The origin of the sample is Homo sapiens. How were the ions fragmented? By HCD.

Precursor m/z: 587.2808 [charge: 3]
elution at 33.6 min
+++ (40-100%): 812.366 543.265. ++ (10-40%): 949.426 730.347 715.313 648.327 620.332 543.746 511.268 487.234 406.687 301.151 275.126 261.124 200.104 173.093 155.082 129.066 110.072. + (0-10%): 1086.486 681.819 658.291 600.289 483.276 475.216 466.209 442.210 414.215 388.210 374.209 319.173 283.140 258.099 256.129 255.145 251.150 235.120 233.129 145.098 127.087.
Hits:
  GAATPYLHHPGDSHSGR | 99%
PTMs: none
Chemical formula: C75H110N26O24
Calculated mass: 1758.8186 Da
Error: +1.1 ppm
Intensity explained: 90%
Backbone bonds with an ion: 12 of 16
Organism: Homo sapiens
Observed mass: 1758.821 Da
Interpreted peaks:
- immonium H, 110.07
- int PG-28, 127.09
- b2, 129.07
- int AT-28, 145.10
- int PG, 155.08
- int AT, 173.09
- b3, 200.10
- int PY-28, 233.13
- int HP, 235.12
- int LH, 251.15
- int PY, 261.12
- int HH, 275.13
- b4-18, 283.14
- b4, 301.15
- y3, 319.17
- int PYL, 374.21
- int LHH, 388.21
- y8^2, 406.69
- int YLH, 414.22
- y9-18^2, 466.21
- y9^2, 475.22
- int PYLH, 511.27
- y5, 543.27
- y10^2, 543.75
- y11^2, 600.29
- int PYLHH, 648.33
- y6, 658.29
- y12^2, 681.82
- y7, 715.31
- y13^2, 730.35
- y8, 812.37
- y9, 949.43
- y10, 1086.49